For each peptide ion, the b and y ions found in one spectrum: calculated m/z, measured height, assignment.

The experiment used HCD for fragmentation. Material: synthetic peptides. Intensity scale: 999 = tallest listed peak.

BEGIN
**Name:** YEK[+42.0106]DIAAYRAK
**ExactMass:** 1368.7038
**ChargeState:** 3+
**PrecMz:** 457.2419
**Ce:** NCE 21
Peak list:
- 147.113 / 30 (y(1))
- 218.150 / 10 (y(2))
- 269.161 / 40 (y(4) 2+)
- 289.626 / 10 (b(4) 2+)
- 293.113 / 190 (b(2))
- 304.679 / 140 (y(5) 2+)
- 340.198 / 170 (y(6) 2+)
- 346.169 / 10 (b(5) 2+)
- 374.251 / 40 (y(3))
- 381.687 / 60 (b(6) 2+)
- 396.740 / 200 (y(7) 2+)
- 417.206 / 10 (b(7) 2+)
- 454.253 / 150 (y(8) 2+)
- 463.219 / 80 (b(3))
- 537.314 / 250 (y(4))
- 539.306 / 999 (y(9) 2+)
- 576.788 / 20 (b(9) 2+)
- 578.246 / 230 (b(4))
- 603.828 / 579 (y(10) 2+)
- 608.352 / 460 (y(5))
- 612.306 / 30 (b(10) 2+)
- 679.389 / 160 (y(6))
- 691.330 / 220 (b(5))
- 762.367 / 80 (b(6))
- 792.473 / 20 (y(7))
- 907.500 / 20 (y(8))
END

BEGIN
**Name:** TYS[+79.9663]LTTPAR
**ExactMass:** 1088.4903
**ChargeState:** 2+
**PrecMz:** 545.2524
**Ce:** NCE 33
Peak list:
- 175.119 / 90 (y(1))
- 265.118 / 160 (b(2))
- 343.209 / 240 (y(3))
- 432.117 / 30 (b(3))
- 444.257 / 220 (y(4))
- 545.304 / 999 (y(5))
- 658.388 / 180 (y(6))
- 825.387 / 130 (y(7))
END

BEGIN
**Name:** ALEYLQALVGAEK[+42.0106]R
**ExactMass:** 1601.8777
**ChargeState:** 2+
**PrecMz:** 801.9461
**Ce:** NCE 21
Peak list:
- 175.119 / 40 (y(1))
- 185.128 / 60 (b(2))
- 314.171 / 70 (b(3))
- 345.224 / 80 (y(2))
- 474.267 / 150 (y(3))
- 477.234 / 130 (b(4))
- 545.304 / 200 (y(4))
- 563.833 / 10 (y(10) 2+)
- 590.318 / 190 (b(5))
- 602.326 / 999 (y(5))
- 645.364 / 60 (y(11) 2+)
- 701.394 / 490 (y(6))
- 709.886 / 60 (y(12) 2+)
- 718.377 / 150 (b(6))
- 789.414 / 240 (b(7))
- 814.478 / 330 (y(7))
- 885.515 / 350 (y(8))
- 902.498 / 290 (b(8))
- 1001.567 / 440 (b(9))
- 1013.574 / 350 (y(9))
- 1058.588 / 100 (b(10))
- 1126.658 / 150 (y(10))
- 1129.625 / 70 (b(11))
- 1258.668 / 30 (b(12))
- 1289.721 / 70 (y(11))
- 1418.764 / 10 (y(12))
- 1428.773 / 10 (b(13))
END